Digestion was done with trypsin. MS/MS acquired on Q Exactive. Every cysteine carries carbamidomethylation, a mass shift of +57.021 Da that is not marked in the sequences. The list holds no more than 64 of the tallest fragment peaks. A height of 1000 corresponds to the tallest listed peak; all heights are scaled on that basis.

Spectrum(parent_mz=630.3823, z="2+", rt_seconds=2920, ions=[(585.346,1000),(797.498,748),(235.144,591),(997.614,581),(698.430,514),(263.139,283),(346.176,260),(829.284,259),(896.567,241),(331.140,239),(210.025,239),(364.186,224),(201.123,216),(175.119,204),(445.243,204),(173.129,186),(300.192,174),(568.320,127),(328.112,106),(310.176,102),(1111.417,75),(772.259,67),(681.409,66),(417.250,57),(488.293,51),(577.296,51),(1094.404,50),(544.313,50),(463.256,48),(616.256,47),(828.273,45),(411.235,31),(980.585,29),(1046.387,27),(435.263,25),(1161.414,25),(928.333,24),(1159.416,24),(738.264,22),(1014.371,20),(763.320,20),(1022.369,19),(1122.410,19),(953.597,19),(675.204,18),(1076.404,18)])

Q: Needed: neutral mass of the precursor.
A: 1258.750 Da, from (m/z − 1.00728) × 2.

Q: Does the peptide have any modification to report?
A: Nope.

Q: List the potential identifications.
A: YVTVVLPGQKR 90%

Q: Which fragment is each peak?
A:
585.35 → y5
797.50 → y7
235.14 → a2
997.61 → y9
698.43 → y6
263.14 → b2
346.18 → b3-H2O
896.57 → y8
364.19 → b3
201.12 → VT internal
175.12 → y1
445.24 → b4-H2O
173.13 → VT-CO internal
300.19 → VTV internal
568.32 → y5-NH3
681.41 → y6-NH3
488.29 → y4
544.31 → b5-H2O
463.26 → b4
411.24 → PGQK internal
980.59 → y9-NH3
435.26 → a4